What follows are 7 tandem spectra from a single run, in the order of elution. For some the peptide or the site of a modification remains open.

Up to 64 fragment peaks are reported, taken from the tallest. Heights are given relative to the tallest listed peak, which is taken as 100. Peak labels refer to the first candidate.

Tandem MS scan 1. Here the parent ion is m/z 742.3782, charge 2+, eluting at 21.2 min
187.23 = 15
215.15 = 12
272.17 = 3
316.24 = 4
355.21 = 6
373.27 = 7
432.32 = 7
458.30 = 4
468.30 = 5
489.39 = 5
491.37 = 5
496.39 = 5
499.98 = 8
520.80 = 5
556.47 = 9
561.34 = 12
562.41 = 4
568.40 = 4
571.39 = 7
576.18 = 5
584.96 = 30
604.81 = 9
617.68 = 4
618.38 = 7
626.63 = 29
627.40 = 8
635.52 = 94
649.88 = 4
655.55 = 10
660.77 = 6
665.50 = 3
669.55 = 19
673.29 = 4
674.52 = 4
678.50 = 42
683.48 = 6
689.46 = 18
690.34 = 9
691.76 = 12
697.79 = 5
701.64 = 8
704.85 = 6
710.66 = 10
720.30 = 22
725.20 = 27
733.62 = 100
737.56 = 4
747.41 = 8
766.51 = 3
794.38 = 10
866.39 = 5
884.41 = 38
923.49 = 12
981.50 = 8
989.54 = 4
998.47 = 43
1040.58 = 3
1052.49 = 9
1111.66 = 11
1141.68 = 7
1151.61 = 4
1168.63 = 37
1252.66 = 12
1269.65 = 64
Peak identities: 432.32 = y3+ +REK; 561.34 = y4+ +E; 690.34 = y5+ +E; 884.41 = y6+ +H[+57.0215]; 998.47 = y7+ +N; 499.98 = y7++; 1111.66 = y8+ +L; 556.47 = y8++; 1168.63 = y9+ +G; 584.96 = y9++; 1269.65 = y10+ +T; 635.52 = y10++; 691.76 = y11++ +L; 215.15 = b2+ +TL; 316.24 = b3+ +T; 373.27 = b4+ +G; 794.38 = b7+ +LNH[+57.0215]; 923.49 = b8+ +E; 1052.49 = b9+ +E; 604.81 = b10++ +R; 669.55 = b11++ +E; 673.29 = y5-NH3+; 866.39 = y6-H2O+; 981.50 = y7-NH3+; 1151.61 = y9-NH3+; 1252.66 = y10-NH3+; 355.21 = b4-H2O+; 468.30 = b5-H2O+; 187.23 = a2+; 458.30 = a5+; 766.51 = a7+; 733.62 = precursor-H2O++; 562.41 = y4+ iso1
Peptide: TLTGLNH[+57.0215]EEREK
P(correct): 0.65
Also possible: TLTGLNHE[+57.0215]EREK (0.05)

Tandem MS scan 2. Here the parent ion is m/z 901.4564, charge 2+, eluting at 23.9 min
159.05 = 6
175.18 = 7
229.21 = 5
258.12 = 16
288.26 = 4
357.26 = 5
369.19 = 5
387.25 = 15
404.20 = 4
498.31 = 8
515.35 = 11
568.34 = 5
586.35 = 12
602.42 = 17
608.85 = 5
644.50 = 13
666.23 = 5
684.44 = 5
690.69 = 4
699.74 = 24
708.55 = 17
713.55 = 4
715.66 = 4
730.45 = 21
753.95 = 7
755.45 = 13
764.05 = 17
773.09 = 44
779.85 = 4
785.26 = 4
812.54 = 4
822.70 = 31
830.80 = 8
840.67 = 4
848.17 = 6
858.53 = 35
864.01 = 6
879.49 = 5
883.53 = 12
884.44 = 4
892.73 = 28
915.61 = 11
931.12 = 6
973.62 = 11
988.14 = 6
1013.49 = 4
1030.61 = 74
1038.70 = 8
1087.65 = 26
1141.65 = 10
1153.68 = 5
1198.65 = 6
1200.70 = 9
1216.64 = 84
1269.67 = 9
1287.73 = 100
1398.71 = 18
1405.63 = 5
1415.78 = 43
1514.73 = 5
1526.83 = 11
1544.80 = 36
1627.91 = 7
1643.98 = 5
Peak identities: 175.18 = y1+ +R; 288.26 = y2+ +I; 602.42 = y5+ +SNI; 730.45 = y6+ +Q; 858.53 = y7+ +K; 973.62 = y8+ +D; 1030.61 = y9+ +G; 1216.64 = y10+ +E[+57.0215]; 608.85 = y10++; 1287.73 = y11+ +A; 1415.78 = y12+ +Q; 708.55 = y12++; 1544.80 = y13+ +E; 773.09 = y13++; 1643.98 = y14+ +V; 822.70 = y14++; 159.05 = b2+ +SA; 258.12 = b3+ +V; 387.25 = b4+ +E; 586.35 = b6+ +QA; 1200.70 = b11+; 1514.73 = b14+ +SNI; 1627.91 = b15+ +I; 713.55 = y6-NH3+; 840.67 = y7-H2O+; 1198.65 = y10-H2O+; 1398.71 = y12-NH3+; 1526.83 = y13-H2O+; 764.05 = y13-H2O++; 369.19 = b4-H2O+; 568.34 = b6-H2O+; 755.45 = b7-NH3+; 812.54 = b8-NH3+; 515.35 = b5+ or y4+; 644.50 = y11++ or b12++; 1269.67 = y11-H2O+ or b12-H2O+; 892.73 = precursor-H2O++
Peptide: SAVEQAE[+57.0215]GDKQSNIIR
P(correct): 0.65
Also possible: SAVEQAEGD[+57.0215]KQSNIIR (0.10)

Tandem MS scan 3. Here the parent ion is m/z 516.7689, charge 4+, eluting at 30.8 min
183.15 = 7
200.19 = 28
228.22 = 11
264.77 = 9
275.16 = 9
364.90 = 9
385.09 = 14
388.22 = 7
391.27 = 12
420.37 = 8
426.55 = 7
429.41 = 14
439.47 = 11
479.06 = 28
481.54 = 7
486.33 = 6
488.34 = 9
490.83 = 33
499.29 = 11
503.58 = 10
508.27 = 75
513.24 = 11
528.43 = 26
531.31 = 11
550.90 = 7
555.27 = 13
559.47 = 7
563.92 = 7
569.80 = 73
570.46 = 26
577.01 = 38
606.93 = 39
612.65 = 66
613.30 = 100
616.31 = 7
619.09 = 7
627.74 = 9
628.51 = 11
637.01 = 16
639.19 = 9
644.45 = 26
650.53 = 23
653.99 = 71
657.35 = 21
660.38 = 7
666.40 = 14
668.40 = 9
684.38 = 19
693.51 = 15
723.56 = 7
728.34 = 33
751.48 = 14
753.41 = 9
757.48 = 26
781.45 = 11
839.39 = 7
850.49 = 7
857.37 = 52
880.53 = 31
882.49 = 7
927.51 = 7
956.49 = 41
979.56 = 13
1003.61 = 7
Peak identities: 391.27 = y3+ +ESR; 264.77 = y4++ +H; 657.35 = y5+ +E; 728.34 = y6+ +A; 364.90 = y6++; 857.37 = y7+ +E; 429.41 = y7++; 956.49 = y8+ +V; 479.06 = y8++; 577.01 = y10++ +PV; 385.09 = y10+++; 513.24 = y13+++ +RID; 550.90 = y14+++ +I; 569.80 = y15+++ +G; 612.65 = y16+++ +E; 650.53 = y17+++ +L; 228.22 = b2+ +NL; 668.40 = b12++; 839.39 = y7-H2O+; 666.40 = b6-NH3+; 200.19 = a2+; 499.29 = a5+; 528.43 = y9++ or y4+
Peptide: NLEGIRIDPVVEAEHESR isolated at M+1
P(correct): 0.99
Intensity explained: 43%
Stretches of unproven order: R6-D8, P9-V10, E16-R18

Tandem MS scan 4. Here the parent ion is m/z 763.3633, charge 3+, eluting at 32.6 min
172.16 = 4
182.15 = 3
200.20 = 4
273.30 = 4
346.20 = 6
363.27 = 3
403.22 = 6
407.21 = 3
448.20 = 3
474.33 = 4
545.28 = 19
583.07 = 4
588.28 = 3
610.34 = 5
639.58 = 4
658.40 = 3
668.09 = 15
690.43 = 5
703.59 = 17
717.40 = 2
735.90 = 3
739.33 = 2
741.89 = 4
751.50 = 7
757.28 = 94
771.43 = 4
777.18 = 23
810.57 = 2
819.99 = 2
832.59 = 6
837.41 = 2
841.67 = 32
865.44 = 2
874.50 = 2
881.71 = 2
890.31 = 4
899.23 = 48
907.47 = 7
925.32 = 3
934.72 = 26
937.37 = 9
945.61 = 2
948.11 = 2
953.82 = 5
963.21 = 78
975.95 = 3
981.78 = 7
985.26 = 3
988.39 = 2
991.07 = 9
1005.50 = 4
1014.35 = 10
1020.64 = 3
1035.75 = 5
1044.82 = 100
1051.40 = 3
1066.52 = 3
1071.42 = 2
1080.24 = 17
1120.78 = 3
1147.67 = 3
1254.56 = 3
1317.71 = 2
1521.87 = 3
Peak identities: 610.34 = y6+; 810.57 = y8+ +AE; 907.47 = y9+ +P; 583.07 = y11++ +RT; 639.58 = y12++ +L; 668.09 = y13++ +G; 703.59 = y14++ +A; 777.18 = y15++ +F; 841.67 = y16++ +E; 899.23 = y17++ +D; 934.72 = y18++ +A; 963.21 = y19++ +G; 1044.82 = y20++ +Y; 1080.24 = y21++ +A; 200.20 = b2+ +QA; 363.27 = b3+ +Y; 985.26 = b19++; 1317.71 = y13-NH3+; 346.20 = b3-NH3+; 403.22 = b4-NH3+; 474.33 = b5-NH3+; 588.28 = b6-H2O+; 717.40 = b7-H2O+; 865.44 = b8-NH3+; 172.16 = a2+; 757.28 = precursor-H2O+++
Peptide: QAYGADEFAGLRTPAESFGSGR isolated at M+1
P(correct): 0.99
Intensity explained: 76%
Stretches of unproven order: R12-T13, A15-E16, S17-G19, S20-R22

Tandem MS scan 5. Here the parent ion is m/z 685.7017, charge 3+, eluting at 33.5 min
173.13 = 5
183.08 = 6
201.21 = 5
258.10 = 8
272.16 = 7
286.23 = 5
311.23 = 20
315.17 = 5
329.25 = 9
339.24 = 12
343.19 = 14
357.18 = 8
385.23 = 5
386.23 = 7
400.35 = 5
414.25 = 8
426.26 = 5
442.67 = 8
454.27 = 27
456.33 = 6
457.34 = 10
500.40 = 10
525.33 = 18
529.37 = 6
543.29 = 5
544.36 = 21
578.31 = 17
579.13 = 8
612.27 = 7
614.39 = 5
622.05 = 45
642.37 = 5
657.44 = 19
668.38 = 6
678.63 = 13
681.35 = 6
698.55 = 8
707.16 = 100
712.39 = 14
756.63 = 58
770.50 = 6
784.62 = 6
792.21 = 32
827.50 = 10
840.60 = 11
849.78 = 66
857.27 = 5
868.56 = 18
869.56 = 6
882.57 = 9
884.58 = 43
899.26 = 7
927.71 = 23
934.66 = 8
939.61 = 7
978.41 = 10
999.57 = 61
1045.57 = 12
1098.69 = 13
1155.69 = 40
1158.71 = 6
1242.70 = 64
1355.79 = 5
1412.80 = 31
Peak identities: 400.35 = y3+ +PRK; 457.34 = y4+ +G; 544.36 = y5+ +S; 657.44 = y6+ +L; 770.50 = y7+ +L; 827.50 = y8+ +G; 414.25 = y8++; 884.58 = y9+ +G; 442.67 = y9++; 999.57 = y10+ +D; 500.40 = y10++; 1098.69 = y11+ +V; 1155.69 = y12+ +G; 578.31 = y12++; 1242.70 = y13+ +S; 622.05 = y13++; 1355.79 = y14+ +L; 678.63 = y14++; 1412.80 = y15+ +G; 707.16 = y15++; 756.63 = y16++ +V; 792.21 = y17++ +A; 849.78 = y18++ +D; 899.26 = y19++ +V; 927.71 = y20++ +G; 201.21 = b2+ +EA; 258.10 = b3+ +G; 357.18 = b4+ +V; 543.29 = b6+ +DA; 642.37 = b7+ +V; 286.23 = y2-NH3+; 840.60 = y18-H2O++; 183.08 = b2-H2O+; 339.24 = b4-H2O+; 454.27 = b5-H2O+; 525.33 = b6-H2O+; 681.35 = b8-H2O+; 173.13 = a2+; 329.25 = a4+ or y6++
Peptide: EAGVDAVGLSGVDGGLLSGPRK isolated at M+1
P(correct): 0.99
Intensity explained: 80%
Stretches of unproven order: E1-A2, P20-K22

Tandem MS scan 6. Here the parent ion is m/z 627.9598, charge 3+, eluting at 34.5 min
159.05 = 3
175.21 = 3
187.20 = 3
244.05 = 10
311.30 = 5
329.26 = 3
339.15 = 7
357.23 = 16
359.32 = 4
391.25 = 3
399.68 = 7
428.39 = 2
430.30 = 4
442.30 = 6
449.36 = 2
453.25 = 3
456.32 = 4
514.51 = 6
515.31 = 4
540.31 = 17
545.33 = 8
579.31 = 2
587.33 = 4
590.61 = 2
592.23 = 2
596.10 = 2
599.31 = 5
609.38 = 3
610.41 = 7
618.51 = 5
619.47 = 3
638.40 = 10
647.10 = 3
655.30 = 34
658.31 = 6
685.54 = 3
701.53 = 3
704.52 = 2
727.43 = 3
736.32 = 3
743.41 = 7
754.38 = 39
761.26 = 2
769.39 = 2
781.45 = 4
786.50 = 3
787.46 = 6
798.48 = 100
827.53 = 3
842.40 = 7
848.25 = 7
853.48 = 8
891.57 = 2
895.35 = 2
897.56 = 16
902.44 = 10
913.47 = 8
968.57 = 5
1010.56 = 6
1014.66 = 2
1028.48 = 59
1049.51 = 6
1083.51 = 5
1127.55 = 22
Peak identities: 175.21 = y1+ +R; 453.25 = y3+ +MF; 540.31 = y4+ +S; 655.30 = y5+ +D; 754.38 = y6+ +V; 853.48 = y7+ +V; 968.57 = y8+ +D; 1083.51 = y9+ +D; 187.20 = b2+ +DA; 442.30 = b4+ +VR; 638.40 = b6+ +PV; 913.47 = b8+ +C[+57.0215]D; 1028.48 = b9+ +D; 1127.55 = b10+ +V; 781.45 = b7-NH3+; 159.05 = a2+; 798.48 = b7+ or y13++
Peptide: DAVRPVC[+57.0215]DDVVDSMFR isolated at M+1
P(correct): 0.99
Intensity explained: 59%
Stretches of unproven order: D1-A2, V3-R4, P5-V6, M14-F15

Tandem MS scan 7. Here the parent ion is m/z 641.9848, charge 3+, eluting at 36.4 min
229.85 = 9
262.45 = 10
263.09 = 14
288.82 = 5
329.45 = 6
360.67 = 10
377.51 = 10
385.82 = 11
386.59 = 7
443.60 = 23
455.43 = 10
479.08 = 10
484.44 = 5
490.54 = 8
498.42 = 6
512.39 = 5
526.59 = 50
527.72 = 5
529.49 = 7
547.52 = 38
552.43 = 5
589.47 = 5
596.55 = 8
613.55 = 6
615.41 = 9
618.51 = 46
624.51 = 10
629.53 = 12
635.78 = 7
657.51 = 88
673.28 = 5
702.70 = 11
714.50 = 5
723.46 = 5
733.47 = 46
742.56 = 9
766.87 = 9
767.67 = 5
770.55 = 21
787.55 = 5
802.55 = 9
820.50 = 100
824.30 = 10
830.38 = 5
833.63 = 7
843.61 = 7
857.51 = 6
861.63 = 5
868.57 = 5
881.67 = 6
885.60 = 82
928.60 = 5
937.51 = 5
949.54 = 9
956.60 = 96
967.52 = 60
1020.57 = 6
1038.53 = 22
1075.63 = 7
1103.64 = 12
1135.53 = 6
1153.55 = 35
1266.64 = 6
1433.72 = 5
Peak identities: 262.45 = y2+ +SR; 547.52 = y5+ +GID; 618.51 = y6+ +A; 733.47 = y7+ +D; 820.50 = y8+ +S; 967.52 = y9+ +F; 484.44 = y9++; 1038.53 = y10+ +A; 1153.55 = y11+ +D; 1266.64 = y12+ +L; 455.43 = b5+; 526.59 = b6+ +A; 657.51 = b7+ +M; 329.45 = b7++; 385.82 = b8++ +L; 885.60 = b9+ +D; 443.60 = b9++; 956.60 = b10+ +A; 479.08 = b10++; 1103.64 = b11+ +F; 552.43 = b11++; 1433.72 = b15+; 529.49 = y5-H2O+; 802.55 = y8-H2O+; 949.54 = y9-H2O+; 1020.57 = y10-H2O+; 868.57 = b9-NH3+; 498.42 = a6+; 629.53 = a7+; 742.56 = a8+; 770.55 = b8+ or y15++; 635.78 = precursor-H2O+++; 527.72 = b6+ iso1
Peptide: RGVAAAMLDAFSDAGIDSR isolated at M+1
P(correct): 0.99
Intensity explained: 80%
Stretches of unproven order: R1-A5, I16-D17, S18-R19

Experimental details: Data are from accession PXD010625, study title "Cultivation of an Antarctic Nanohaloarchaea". Sample conditions: run type: fraction series; organism: Candidatus Nanohaloarchaeum antarcticus with Halorubrum lacusprofundi (enrichment co-culture); material: cells (whole cell protein extract); extract: SDS-PAGE gel slice, in-gel trypsin digest; fraction: gel slice below 52 kDa. Peptides were produced with trypsin as the protease. The instrument in this experiment was Orbitrap Fusion Lumos. Fragment tolerance: 0.5 m/z.